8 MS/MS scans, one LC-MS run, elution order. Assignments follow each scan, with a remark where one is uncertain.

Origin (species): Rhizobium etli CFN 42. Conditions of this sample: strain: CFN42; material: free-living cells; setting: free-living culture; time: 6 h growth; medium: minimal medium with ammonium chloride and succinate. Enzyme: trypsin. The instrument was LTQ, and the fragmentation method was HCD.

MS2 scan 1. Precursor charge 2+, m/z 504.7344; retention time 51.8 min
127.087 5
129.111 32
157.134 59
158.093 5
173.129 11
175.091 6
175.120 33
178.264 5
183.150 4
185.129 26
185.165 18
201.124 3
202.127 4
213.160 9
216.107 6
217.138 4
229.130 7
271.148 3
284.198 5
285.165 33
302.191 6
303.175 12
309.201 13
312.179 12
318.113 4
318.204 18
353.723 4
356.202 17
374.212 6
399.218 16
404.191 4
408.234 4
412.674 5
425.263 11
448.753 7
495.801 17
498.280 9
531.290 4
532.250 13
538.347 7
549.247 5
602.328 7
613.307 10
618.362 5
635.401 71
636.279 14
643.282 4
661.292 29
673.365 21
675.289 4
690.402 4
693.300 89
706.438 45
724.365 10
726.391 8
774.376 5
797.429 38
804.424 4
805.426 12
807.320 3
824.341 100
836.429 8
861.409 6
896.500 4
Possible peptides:
- ALMGSN[Deamidated]MQR - 0.80
- ALMGSNMQ[Deamidated]R - 0.15
Localization is not certain.
Source protein: DNA-directed RNA polymerase subunit beta (rpoB, Q2K9M4) | Residues: 689-697 | Precursor neutral mass: 1007.454 Da
Assignments (top candidate):
127.087 5 unassigned
129.111 32 unassigned
157.134 59 a(2)
158.093 5 y(1)-NH3
173.129 11 unassigned
175.091 6 unassigned
175.120 33 y(1)
178.264 5 unassigned
183.150 4 unassigned
185.129 26 b(2)
185.165 18 unassigned
201.124 3 unassigned
202.127 4 unassigned
213.160 9 unassigned
216.107 6 unassigned
217.138 4 unassigned
229.130 7 unassigned
271.148 3 unassigned
284.198 5 unassigned
285.165 33 unassigned
302.191 6 unassigned
303.175 12 y(2)
309.201 13 unassigned
312.179 12 unassigned
318.113 4 unassigned
318.204 18 unassigned
353.723 4 unassigned
356.202 17 unassigned
374.212 6 unassigned
399.218 16 unassigned
404.191 4 unassigned
408.234 4 unassigned
412.674 5 y(7)²⁺
425.263 11 unassigned
448.753 7 unassigned
495.801 17 unassigned
498.280 9 unassigned
531.290 4 unassigned
532.250 13 unassigned
538.347 7 unassigned
549.247 5 y(4)
602.328 7 unassigned
613.307 10 unassigned
618.362 5 unassigned
635.401 71 unassigned
636.279 14 y(5)
643.282 4 unassigned
661.292 29 unassigned
673.365 21 unassigned
675.289 4 y(6)-H2O
690.402 4 unassigned
693.300 89 y(6)
706.438 45 unassigned
724.365 10 unassigned
726.391 8 unassigned
774.376 5 unassigned
797.429 38 unassigned
804.424 4 unassigned
805.426 12 unassigned
807.320 3 y(7)-NH3
824.341 100 y(7)
836.429 8 unassigned
861.409 6 unassigned
896.500 4 unassigned

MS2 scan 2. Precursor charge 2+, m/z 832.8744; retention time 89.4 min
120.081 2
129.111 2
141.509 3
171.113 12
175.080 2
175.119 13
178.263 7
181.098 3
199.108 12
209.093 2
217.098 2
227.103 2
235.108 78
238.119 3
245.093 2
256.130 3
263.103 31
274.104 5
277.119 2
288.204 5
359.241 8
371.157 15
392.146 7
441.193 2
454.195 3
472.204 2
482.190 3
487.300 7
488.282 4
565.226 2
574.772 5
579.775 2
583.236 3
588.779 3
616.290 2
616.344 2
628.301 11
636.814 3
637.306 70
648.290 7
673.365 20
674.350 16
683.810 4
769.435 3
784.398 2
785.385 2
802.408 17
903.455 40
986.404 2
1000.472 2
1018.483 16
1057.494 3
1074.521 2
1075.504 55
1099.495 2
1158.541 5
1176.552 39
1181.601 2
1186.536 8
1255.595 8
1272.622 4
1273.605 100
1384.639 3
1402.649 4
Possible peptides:
- DFEPTGDTQ[Deamidated]GEQAIR - 0.90
Elemental formula: C69H105N19O29 | Source protein: Probable outer membrane lipoprotein (RHE_CH00187, Q2KDS5) | Residues: 60-74 | Precursor neutral mass: 1663.734 Da
Assignments:
120.081 2 imm F
129.111 2 unassigned
141.509 3 unassigned
171.113 12 int. PT-CO
175.080 2 unassigned
175.119 13 y(1)
178.263 7 unassigned
181.098 3 int. PT-H2O
199.108 12 int. PT
209.093 2 int. EP-H2O
217.098 2 unassigned
227.103 2 int. EP
235.108 78 a(2)
238.119 3 int. PTG-H2O
245.093 2 b(2)-H2O
256.130 3 int. PTG
263.103 31 b(2)
274.104 5 int. TGD
277.119 2 int. FE
288.204 5 y(2)
359.241 8 y(3)
371.157 15 int. PTGD
392.146 7 b(3)
441.193 2 unassigned
454.195 3 unassigned
472.204 2 int. PTGDT
482.190 3 unassigned
487.300 7 y(4)
488.282 4 unassigned
565.226 2 unassigned
574.772 5 unassigned
579.775 2 y(11)-H2O²⁺
583.236 3 unassigned
588.779 3 y(11)²⁺
616.290 2 unassigned
616.344 2 y(5)
628.301 11 y(12)-H2O²⁺
636.814 3 unassigned
637.306 70 y(12)²⁺
648.290 7 unassigned
673.365 20 y(6)
674.350 16 unassigned
683.810 4 unassigned
769.435 3 unassigned
784.398 2 y(7)-H2O
785.385 2 y(7)-NH3
802.408 17 y(7)
903.455 40 y(8)
986.404 2 unassigned
1000.472 2 y(9)-H2O
1018.483 16 y(9)
1057.494 3 y(10)-H2O
1074.521 2 unassigned
1075.504 55 y(10)
1099.495 2 unassigned
1158.541 5 y(11)-H2O
1176.552 39 y(11)
1181.601 2 unassigned
1186.536 8 unassigned
1255.595 8 y(12)-H2O
1272.622 4 unassigned
1273.605 100 y(12)
1384.639 3 y(13)-H2O
1402.649 4 y(13)

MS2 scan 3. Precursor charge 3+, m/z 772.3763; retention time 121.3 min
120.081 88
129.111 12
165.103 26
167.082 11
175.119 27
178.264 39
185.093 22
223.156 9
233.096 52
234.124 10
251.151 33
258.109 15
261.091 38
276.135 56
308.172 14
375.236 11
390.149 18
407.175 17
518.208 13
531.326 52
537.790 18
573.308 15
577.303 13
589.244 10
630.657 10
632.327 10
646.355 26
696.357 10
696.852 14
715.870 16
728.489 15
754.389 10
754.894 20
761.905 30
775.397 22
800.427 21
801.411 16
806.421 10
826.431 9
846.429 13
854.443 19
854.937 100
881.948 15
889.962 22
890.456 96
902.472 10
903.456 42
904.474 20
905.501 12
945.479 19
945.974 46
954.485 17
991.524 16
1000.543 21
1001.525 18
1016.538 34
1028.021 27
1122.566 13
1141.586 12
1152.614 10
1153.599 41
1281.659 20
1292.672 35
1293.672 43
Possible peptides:
- EMFQAGELQQHLQEN[Deamidated]GVTVR - 0.99
Elemental formula: C98H155N29O34S | Source protein: Glutaredoxin (grlA, Q2K7V2) | Residues: 89-108 | Precursor neutral mass: 2314.107 Da
Assignments:
120.081 88 imm F
129.111 12 unassigned
165.103 26 unassigned
167.082 11 unassigned
175.119 27 y(1)
178.264 39 unassigned
185.093 22 unassigned
223.156 9 int. HL-CO
233.096 52 a(2)
234.124 10 unassigned
251.151 33 int. HL
258.109 15 int. QE
261.091 38 b(2)
276.135 56 int. FQ
308.172 14 unassigned
375.236 11 y(3)
390.149 18 b(3)-H2O
407.175 17 int. MFQ
518.208 13 b(4)-H2O
531.326 52 y(5)
537.790 18 unassigned
573.308 15 unassigned
577.303 13 y(10)²⁺
589.244 10 b(5)-H2O
630.657 10 unassigned
632.327 10 y(11)-H2O²⁺
646.355 26 y(6)
696.357 10 y(12)-H2O²⁺
696.852 14 y(12)-NH3²⁺
715.870 16 unassigned
728.489 15 unassigned
754.389 10 unassigned
754.894 20 unassigned
761.905 30 y(13)²⁺
775.397 22 y(7)
800.427 21 unassigned
801.411 16 unassigned
806.421 10 unassigned
826.431 9 y(14)²⁺
846.429 13 y(15)-NH3²⁺
854.443 19 unassigned
854.937 100 y(15)²⁺
881.948 15 y(16)-NH3²⁺
889.962 22 unassigned
890.456 96 y(16)²⁺
902.472 10 unassigned
903.456 42 y(8)
904.474 20 unassigned
905.501 12 unassigned
945.479 19 y(17)-H2O²⁺
945.974 46 y(17)-NH3²⁺
954.485 17 y(17)²⁺
991.524 16 unassigned
1000.543 21 unassigned
1001.525 18 unassigned
1016.538 34 y(9)
1028.021 27 y(18)²⁺
1122.566 13 unassigned
1141.586 12 unassigned
1152.614 10 unassigned
1153.599 41 y(10)
1281.659 20 y(11)
1292.672 35 unassigned
1293.672 43 unassigned

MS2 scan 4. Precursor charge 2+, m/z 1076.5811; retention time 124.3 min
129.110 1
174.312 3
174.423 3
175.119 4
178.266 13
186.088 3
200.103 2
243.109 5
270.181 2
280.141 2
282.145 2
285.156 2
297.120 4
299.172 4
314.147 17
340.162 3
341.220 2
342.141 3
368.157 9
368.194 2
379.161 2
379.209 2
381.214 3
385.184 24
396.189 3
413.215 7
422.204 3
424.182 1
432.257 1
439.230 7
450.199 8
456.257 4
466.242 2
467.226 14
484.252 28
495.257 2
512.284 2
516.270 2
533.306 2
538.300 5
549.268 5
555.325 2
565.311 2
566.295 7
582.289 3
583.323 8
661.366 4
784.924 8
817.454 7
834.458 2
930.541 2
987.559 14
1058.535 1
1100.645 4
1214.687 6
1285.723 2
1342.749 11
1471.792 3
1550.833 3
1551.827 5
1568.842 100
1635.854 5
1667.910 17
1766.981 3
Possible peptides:
- ANQAVVPEGANIGLGVQTSAVR selected as M+1 - 0.98
Elemental formula: C91H155N29O31 | Source protein: Flagellar basal-body rod protein FlgG (flgG, Q2KCF9) | Residues: 57-78 | Precursor neutral mass: 2151.148 Da (M+1 peak)
Assignments:
129.110 1 unassigned
174.312 3 unassigned
174.423 3 unassigned
175.119 4 y(1)
178.266 13 unassigned
186.088 3 b(2)
200.103 2 int. QA
243.109 5 int. NQ
270.181 2 int. AVV
280.141 2 unassigned
282.145 2 unassigned
285.156 2 int. NIG
297.120 4 b(3)-NH3
299.172 4 int. QAV
314.147 17 b(3)
340.162 3 unassigned
341.220 2 int. IGLG
342.141 3 unassigned
368.157 9 b(4)-NH3
368.194 2 unassigned
379.161 2 unassigned
379.209 2 unassigned
381.214 3 unassigned
385.184 24 b(4)
396.189 3 unassigned
413.215 7 int. NQAV
422.204 3 unassigned
424.182 1 unassigned
432.257 1 y(4)
439.230 7 unassigned
450.199 8 unassigned
456.257 4 a(5)
466.242 2 b(5)-H2O
467.226 14 b(5)-NH3
484.252 28 b(5)
495.257 2 unassigned
512.284 2 unassigned
516.270 2 unassigned
533.306 2 y(5)
538.300 5 unassigned
549.268 5 unassigned
555.325 2 a(6)
565.311 2 b(6)-H2O
566.295 7 b(6)-NH3
582.289 3 int. PEGANI
583.323 8 b(6)
661.366 4 y(6)
784.924 8 y(16)²⁺
817.454 7 y(8)
834.458 2 y(17)²⁺
930.541 2 y(9)
987.559 14 y(10)
1058.535 1 unassigned
1100.645 4 y(11)
1214.687 6 y(12)
1285.723 2 y(13)
1342.749 11 y(14)
1471.792 3 y(15)
1550.833 3 y(16)-H2O
1551.827 5 y(16)-NH3
1568.842 100 y(16)
1635.854 5 unassigned
1667.910 17 y(17)
1766.981 3 y(18)

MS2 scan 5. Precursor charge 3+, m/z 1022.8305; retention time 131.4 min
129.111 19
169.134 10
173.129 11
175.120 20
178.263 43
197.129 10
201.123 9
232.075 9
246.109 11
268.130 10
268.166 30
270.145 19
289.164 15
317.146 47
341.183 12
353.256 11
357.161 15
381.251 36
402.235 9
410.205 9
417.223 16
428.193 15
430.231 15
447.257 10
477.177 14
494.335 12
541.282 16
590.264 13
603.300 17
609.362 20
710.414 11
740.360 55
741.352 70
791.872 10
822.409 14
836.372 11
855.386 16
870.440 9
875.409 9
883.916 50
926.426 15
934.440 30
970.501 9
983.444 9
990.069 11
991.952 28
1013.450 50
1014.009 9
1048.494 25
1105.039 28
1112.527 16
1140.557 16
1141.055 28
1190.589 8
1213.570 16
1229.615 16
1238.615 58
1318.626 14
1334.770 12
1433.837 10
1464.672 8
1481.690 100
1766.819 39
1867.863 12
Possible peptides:
- ISSAAC[Carbamidomethyl]PVALIDTPSTPGNTVSADHWQGGR selected as M+1 - 0.99
Elemental formula: C130H205N39O45S | Source protein: Probable transcriptional regulator protein, LacI family (RHE_CH03414, Q2K4R5) | Residues: 135-164 | Precursor neutral mass: 3065.470 Da (M+1 peak)
Assignments:
129.111 19 unassigned
169.134 10 int. PV-CO
173.129 11 a(2)
175.120 20 y(1)
178.263 43 unassigned
197.129 10 int. PV
201.123 9 b(2)
232.075 9 int. AC[Carbamidomethyl]
246.109 11 int. SSA
268.130 10 unassigned
268.166 30 int. PVA
270.145 19 b(3)-H2O
289.164 15 y(3)
317.146 47 int. SSAA
341.183 12 b(4)-H2O
353.256 11 unassigned
357.161 15 int. C[Carbamidomethyl]PV
381.251 36 int. PVAL
402.235 9 a(5)
410.205 9 unassigned
417.223 16 y(4)
428.193 15 y(7)²⁺
430.231 15 b(5)
447.257 10 unassigned
477.177 14 unassigned
494.335 12 int. PVALI
541.282 16 unassigned
590.264 13 b(6)
603.300 17 y(5)
609.362 20 int. PVALID
710.414 11 unassigned
740.360 55 y(6)
741.352 70 y(14)²⁺
791.872 10 y(15)²⁺
822.409 14 unassigned
836.372 11 unassigned
855.386 16 y(7)
870.440 9 unassigned
875.409 9 y(17)-NH3²⁺
883.916 50 y(17)²⁺
926.426 15 y(8)
934.440 30 y(18)²⁺
970.501 9 b(10)
983.444 9 y(19)-NH3²⁺
990.069 11 unassigned
991.952 28 y(19)²⁺
1013.450 50 y(9)
1014.009 9 unassigned
1048.494 25 y(20)²⁺
1105.039 28 y(21)²⁺
1112.527 16 y(10)
1140.557 16 y(22)²⁺
1141.055 28 y(22)²⁺ 13C
1190.589 8 unassigned
1213.570 16 y(11)
1229.615 16 y(24)-H2O²⁺
1238.615 58 y(24)²⁺
1318.626 14 y(25)²⁺
1334.770 12 unassigned
1433.837 10 unassigned
1464.672 8 y(14)-NH3
1481.690 100 y(14)
1766.819 39 y(17)
1867.863 12 y(18)

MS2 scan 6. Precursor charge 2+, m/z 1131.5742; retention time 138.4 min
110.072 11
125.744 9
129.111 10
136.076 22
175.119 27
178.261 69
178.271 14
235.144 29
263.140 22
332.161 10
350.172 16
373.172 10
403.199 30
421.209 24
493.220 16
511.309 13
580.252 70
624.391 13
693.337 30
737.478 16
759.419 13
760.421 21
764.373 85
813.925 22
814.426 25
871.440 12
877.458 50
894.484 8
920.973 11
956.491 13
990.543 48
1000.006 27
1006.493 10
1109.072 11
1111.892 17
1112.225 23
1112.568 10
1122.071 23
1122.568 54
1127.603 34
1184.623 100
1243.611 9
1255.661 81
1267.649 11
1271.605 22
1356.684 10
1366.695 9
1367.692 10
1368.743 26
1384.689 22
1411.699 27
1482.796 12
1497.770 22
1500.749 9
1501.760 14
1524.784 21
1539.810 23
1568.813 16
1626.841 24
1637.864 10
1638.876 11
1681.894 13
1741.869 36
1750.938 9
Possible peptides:
- YVSAVDSGNLAGHLIAISSAC[Carbamidomethyl]R selected as M+1 - 0.99
Elemental formula: C96H157N29O32S | Source protein: Beta-1,2-glucan production associated transmembrane protein (ndvB, Q2K345) | Residues: 1085-1106 | Precursor neutral mass: 2261.134 Da (M+1 peak)
Assignments:
110.072 11 imm H
125.744 9 unassigned
129.111 10 unassigned
136.076 22 imm Y
175.119 27 y(1)
178.261 69 unassigned
178.271 14 unassigned
235.144 29 a(2)
263.140 22 b(2)
332.161 10 b(3)-H2O
350.172 16 b(3)
373.172 10 int. SAVD
403.199 30 b(4)-H2O
421.209 24 b(4)
493.220 16 y(4)
511.309 13 unassigned
580.252 70 y(5)
624.391 13 unassigned
693.337 30 y(6)
737.478 16 unassigned
759.419 13 unassigned
760.421 21 unassigned
764.373 85 y(7)
813.925 22 y(16)²⁺
814.426 25 y(16)²⁺ 13C
871.440 12 y(17)²⁺
877.458 50 y(8)
894.484 8 unassigned
920.973 11 y(18)²⁺
956.491 13 y(19)²⁺
990.543 48 y(9)
1000.006 27 y(20)²⁺
1006.493 10 b(10)
1109.072 11 unassigned
1111.892 17 unassigned
1112.225 23 unassigned
1112.568 10 unassigned
1122.071 23 precursor-H2O²⁺
1122.568 54 precursor-NH3²⁺
1127.603 34 y(10)
1184.623 100 y(11)
1243.611 9 a(13)
1255.661 81 y(12)
1267.649 11 unassigned
1271.605 22 b(13)
1356.684 10 unassigned
1366.695 9 unassigned
1367.692 10 unassigned
1368.743 26 y(13)
1384.689 22 b(14)
1411.699 27 unassigned
1482.796 12 y(14)
1497.770 22 b(15)
1500.749 9 unassigned
1501.760 14 unassigned
1524.784 21 unassigned
1539.810 23 y(15)
1568.813 16 b(16)
1626.841 24 y(16)
1637.864 10 unassigned
1638.876 11 unassigned
1681.894 13 b(17)
1741.869 36 y(17)
1750.938 9 unassigned

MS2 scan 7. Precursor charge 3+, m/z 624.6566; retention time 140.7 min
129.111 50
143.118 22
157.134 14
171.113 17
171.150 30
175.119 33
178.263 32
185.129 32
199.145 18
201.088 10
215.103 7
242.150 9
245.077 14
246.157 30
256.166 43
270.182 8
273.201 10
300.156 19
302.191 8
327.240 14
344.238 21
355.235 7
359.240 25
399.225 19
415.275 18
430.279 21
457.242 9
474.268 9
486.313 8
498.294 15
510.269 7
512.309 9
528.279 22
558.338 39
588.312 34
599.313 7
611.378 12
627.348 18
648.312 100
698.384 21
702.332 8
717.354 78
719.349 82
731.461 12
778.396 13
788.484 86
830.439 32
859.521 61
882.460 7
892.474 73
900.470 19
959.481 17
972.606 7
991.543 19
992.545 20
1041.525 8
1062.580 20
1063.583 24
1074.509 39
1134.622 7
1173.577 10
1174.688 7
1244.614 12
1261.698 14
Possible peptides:
- VAASQAVAVDEIENDLAR selected as M+1 - 0.99
Elemental formula: C78H131N23O30 | Source protein: Hypothetical conserved protein (RHE_PD00325, Q8KKQ6) | Residues: 116-133 | Precursor neutral mass: 1870.948 Da (M+1 peak)
Assignments:
129.111 50 unassigned
143.118 22 a(2)
157.134 14 unassigned
171.113 17 b(2)
171.150 30 unassigned
175.119 33 y(1)
178.263 32 unassigned
185.129 32 unassigned
199.145 18 unassigned
201.088 10 unassigned
215.103 7 unassigned
242.150 9 b(3)
245.077 14 unassigned
246.157 30 y(2)
256.166 43 unassigned
270.182 8 int. VAV
273.201 10 unassigned
300.156 19 int. DLA
302.191 8 unassigned
327.240 14 unassigned
344.238 21 unassigned
355.235 7 unassigned
359.240 25 y(3)
399.225 19 unassigned
415.275 18 unassigned
430.279 21 unassigned
457.242 9 b(5)
474.268 9 y(4)
486.313 8 unassigned
498.294 15 unassigned
510.269 7 b(6)-H2O
512.309 9 unassigned
528.279 22 b(6)
558.338 39 unassigned
588.312 34 y(5)
599.313 7 unassigned
611.378 12 unassigned
627.348 18 b(7)
648.312 100 unassigned
698.384 21 b(8)
702.332 8 unassigned
717.354 78 y(6)
719.349 82 unassigned
731.461 12 unassigned
778.396 13 unassigned
788.484 86 unassigned
830.439 32 y(7)
859.521 61 unassigned
882.460 7 unassigned
892.474 73 unassigned
900.470 19 unassigned
959.481 17 y(8)
972.606 7 unassigned
991.543 19 unassigned
992.545 20 unassigned
1041.525 8 b(11)
1062.580 20 unassigned
1063.583 24 unassigned
1074.509 39 y(9)
1134.622 7 unassigned
1173.577 10 y(10)
1174.688 7 unassigned
1244.614 12 y(11)
1261.698 14 unassigned

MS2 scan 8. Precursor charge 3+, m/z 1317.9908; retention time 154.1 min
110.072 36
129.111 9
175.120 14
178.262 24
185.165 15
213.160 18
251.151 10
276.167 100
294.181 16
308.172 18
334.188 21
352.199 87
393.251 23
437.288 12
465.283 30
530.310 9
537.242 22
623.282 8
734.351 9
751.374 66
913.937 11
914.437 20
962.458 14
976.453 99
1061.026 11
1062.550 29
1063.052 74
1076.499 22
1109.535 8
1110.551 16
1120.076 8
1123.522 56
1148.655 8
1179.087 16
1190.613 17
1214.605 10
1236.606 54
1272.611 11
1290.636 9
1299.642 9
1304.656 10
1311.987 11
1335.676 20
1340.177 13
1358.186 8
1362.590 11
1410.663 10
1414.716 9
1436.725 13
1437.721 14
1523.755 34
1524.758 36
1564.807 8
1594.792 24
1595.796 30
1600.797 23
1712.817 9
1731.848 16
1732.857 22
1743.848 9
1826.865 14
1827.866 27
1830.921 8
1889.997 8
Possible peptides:
- LTHIGNDPFNYHGFVN[Deamidated]PPVVHASTVLFPNAATMDTR selected as M+1 - 0.90
Elemental formula: C179H264N48O52S | Source protein: Cystathionine beta-lyase protein (metC, Q2K901) | Residues: 17-52 | Precursor neutral mass: 3950.951 Da (M+1 peak)
Assignments:
110.072 36 imm H
129.111 9 unassigned
175.120 14 y(1)
178.262 24 unassigned
185.165 15 int. VL-CO
213.160 18 int. VL
251.151 10 int. HI
276.167 100 y(2)
294.181 16 int. PPV
308.172 18 int. HIG
334.188 21 b(3)-H2O
352.199 87 b(3)
393.251 23 int. PPVV
437.288 12 a(4)
465.283 30 b(4)
530.310 9 int. PPVVH
537.242 22 unassigned
623.282 8 y(5)
734.351 9 b(7)-NH3
751.374 66 b(7)
913.937 11 unassigned
914.437 20 b(16)²⁺
962.458 14 unassigned
976.453 99 y(9)
1061.026 11 b(19)²⁺
1062.550 29 y(20)²⁺
1063.052 74 y(20)²⁺ 13C
1076.499 22 unassigned
1109.535 8 b(10)
1110.551 16 b(20)²⁺
1120.076 8 y(21)²⁺
1123.522 56 y(10)
1148.655 8 unassigned
1179.087 16 b(21)²⁺
1190.613 17 unassigned
1214.605 10 b(22)²⁺
1236.606 54 y(11)
1272.611 11 b(11)
1290.636 9 unassigned
1299.642 9 b(24)-H2O²⁺
1304.656 10 unassigned
1311.987 11 precursor-NH3³⁺
1335.676 20 y(12)
1340.177 13 y(25)²⁺
1358.186 8 b(25)²⁺
1362.590 11 unassigned
1410.663 10 unassigned
1414.716 9 b(26)²⁺
1436.725 13 y(13)
1437.721 14 y(13) 13C
1523.755 34 y(14)
1524.758 36 y(14) 13C
1564.807 8 unassigned
1594.792 24 y(15)
1595.796 30 y(15) 13C
1600.797 23 y(29)²⁺
1712.817 9 b(15)
1731.848 16 y(16)
1732.857 22 y(16) 13C
1743.848 9 y(32)²⁺
1826.865 14 unassigned
1827.866 27 b(16)
1830.921 8 y(17)
1889.997 8 unassigned